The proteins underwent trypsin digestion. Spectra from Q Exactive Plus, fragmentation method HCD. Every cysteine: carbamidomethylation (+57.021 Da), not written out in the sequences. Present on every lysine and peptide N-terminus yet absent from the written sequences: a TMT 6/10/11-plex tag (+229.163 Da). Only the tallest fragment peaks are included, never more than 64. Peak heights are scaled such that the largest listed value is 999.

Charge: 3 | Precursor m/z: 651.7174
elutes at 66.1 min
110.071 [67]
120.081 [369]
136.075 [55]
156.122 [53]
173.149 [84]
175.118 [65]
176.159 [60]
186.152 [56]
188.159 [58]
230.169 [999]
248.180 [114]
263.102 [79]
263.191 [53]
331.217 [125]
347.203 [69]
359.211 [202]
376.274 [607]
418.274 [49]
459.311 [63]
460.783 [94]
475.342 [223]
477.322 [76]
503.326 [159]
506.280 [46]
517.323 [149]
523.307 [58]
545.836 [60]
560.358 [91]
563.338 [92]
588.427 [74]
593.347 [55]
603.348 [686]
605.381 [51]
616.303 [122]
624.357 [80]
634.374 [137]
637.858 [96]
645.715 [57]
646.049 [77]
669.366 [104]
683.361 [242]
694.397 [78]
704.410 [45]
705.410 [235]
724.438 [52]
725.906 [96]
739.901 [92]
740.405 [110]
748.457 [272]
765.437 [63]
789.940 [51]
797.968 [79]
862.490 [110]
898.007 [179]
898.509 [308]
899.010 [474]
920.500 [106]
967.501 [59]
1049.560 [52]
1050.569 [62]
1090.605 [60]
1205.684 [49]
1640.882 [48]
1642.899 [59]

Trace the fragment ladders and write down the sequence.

The precursor ion at m/z 651.7174 carries charge 3+, so its neutral mass is 1952.130 Da.

y-ion ladder, read starting at the C-terminus, from H2O plus a proton (19.018):
y1 376.274: +357.256 = K(+229.16)
y2 475.342: +99.068 = V
y3 588.427: +113.085 = L/I
y4 748.457: +160.030 = C(+57.02)
y6 920.500: +172.043 = a gap, perhaps D + G
y8 1090.605: +170.105 = a gap, perhaps A + V, or G + L/I
From the last y ion to the intact peptide (MH+): 862.53 = an unresolved gap

Take a proton (1.007) as the start and read the b series from the N-terminus:
b1 359.211: +358.204 = E with the terminal +229.16
b2 506.280: +147.069 = F
b ion 1205.684: +699.404 = an unresolved gap

b 506.280 plus y 1090.605 differs from the neutral mass plus two protons by 357.26 = K(+229.16)

The steps fix EFK[170.105 Da][172.043 Da]CLVK, where a mass stands for residues that they leave open. Read L as L or I.

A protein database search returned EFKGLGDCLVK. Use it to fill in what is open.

170.105 Da is GL, whose residues add up to 170.106.
172.043 Da is GD, whose residues add up to 172.048.
Its calculated mass is 1952.137 Da, and the precursor gives 1952.130.

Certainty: 99%
Peak assignments: 120.081 -> immonium F; 230.169 -> whole tag; 331.217 -> a1; 359.211 -> b1; 376.274 -> y1; 460.783 -> b4^2+; 475.342 -> y2; 506.280 -> b2; 517.323 -> b5^2+; 545.836 -> b6^2+; 588.427 -> y3; 603.348 -> b7^2+; 645.715 -> precursor-18^3+; 646.049 -> precursor-17^3+; 683.361 -> b8^2+; 724.438 -> y9^2+; 739.901 -> b9^2+; 740.405 -> b9^2+ iso1; 748.457 -> y4; 797.968 -> y10^2+; 920.500 -> y6; 1090.605 -> y8; 1205.684 -> b7